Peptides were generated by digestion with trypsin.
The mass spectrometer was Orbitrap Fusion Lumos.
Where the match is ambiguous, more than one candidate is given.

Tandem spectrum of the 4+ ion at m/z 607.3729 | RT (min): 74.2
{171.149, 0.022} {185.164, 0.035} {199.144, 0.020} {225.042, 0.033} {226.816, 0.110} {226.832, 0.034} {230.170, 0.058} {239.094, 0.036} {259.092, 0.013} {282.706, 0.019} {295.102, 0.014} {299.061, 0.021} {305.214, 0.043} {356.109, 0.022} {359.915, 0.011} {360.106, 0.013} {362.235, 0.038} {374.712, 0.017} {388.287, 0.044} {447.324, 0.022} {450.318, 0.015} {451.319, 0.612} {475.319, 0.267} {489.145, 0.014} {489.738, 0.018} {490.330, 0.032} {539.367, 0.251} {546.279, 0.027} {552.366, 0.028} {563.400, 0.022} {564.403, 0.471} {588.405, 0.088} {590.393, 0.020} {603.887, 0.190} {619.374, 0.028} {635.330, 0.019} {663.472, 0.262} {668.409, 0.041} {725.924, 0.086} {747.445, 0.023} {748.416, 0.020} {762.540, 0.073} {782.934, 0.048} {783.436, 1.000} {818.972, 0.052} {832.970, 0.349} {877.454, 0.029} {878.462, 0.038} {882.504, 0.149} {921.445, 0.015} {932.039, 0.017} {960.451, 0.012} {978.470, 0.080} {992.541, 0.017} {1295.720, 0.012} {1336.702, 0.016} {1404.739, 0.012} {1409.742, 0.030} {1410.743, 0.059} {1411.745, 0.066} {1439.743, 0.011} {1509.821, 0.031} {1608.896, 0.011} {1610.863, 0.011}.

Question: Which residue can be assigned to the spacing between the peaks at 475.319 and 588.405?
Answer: That is a gap of 113.086, so it matches leucine or isoleucine (L/I) (residue mass 113.084).

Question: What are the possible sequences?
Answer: (tmtpro)-GLIGK(tmtpro)EEDDVVVIK(tmtpro)
Match confidence: firm
Next best: none

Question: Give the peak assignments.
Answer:
451.319  y(1)
564.403  y(2)
282.706  y(2)++
663.472  y(3)
762.540  y(4)
362.235  b(1)
475.319  b(2)
588.405  b(3)
539.367  b(5)++
603.887  b(6)++
668.409  b(7)++
725.924  b(8)++
783.436  b(9)++
832.970  b(10)++
882.504  b(11)++
932.039  b(12)++
447.324  a(2)
171.149  int(VV-CO)
199.144  int(VV)
259.092  int(EE)
360.106  int(EDD)
489.145  int(EEDD)
490.330  int(GK(tmtpro))
619.374  int(GK(tmtpro)E)
748.416  int(GK(tmtpro)EE)
305.214  whole tag

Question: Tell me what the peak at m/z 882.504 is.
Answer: The peak at m/z 882.504 is assigned to b(11)++, which represents the first 11 residues (GLIGKEEDDVV), charge 2+.

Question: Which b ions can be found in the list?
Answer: b1, b2, b3, b5, b6, b7, b8, b9, b10, b11 and b12.

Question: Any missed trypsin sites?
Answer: 1, located after K5.

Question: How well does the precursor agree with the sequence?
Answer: From the calculated m/z, 607.3726, an error of +0.5 ppm follows.